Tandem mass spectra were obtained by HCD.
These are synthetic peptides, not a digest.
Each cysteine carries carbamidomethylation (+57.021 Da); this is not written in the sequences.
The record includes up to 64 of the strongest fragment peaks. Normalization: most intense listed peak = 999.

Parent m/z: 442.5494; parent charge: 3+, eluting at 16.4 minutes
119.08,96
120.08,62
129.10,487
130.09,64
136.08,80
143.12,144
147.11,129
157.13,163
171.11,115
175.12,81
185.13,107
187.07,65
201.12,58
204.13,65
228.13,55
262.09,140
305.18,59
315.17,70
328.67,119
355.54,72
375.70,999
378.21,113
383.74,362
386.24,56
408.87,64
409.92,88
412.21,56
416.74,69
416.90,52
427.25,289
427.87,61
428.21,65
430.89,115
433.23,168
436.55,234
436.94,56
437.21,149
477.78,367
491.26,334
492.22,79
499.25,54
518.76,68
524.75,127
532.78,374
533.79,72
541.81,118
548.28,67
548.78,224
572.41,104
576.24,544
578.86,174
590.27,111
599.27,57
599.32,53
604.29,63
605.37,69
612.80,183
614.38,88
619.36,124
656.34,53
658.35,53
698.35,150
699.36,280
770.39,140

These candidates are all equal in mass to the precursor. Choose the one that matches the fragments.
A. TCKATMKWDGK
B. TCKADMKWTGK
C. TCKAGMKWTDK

Candidate B: TCKADMKWTGK.

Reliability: 99%
Annotated peaks: y1-H2O = 129.10; y1-NH3 = 130.09; y1 = 147.11; y2 = 204.13; b2 = 262.09; y3 = 305.18; int KAD = 315.17; y6²⁺ = 375.70; y10³⁺ = 408.87; p-H2O³⁺ = 436.55; y4 = 491.26; y9²⁺ = 532.78; b5 = 576.24; b10²⁺ = 590.27; y10²⁺ = 612.80; y5 = 619.36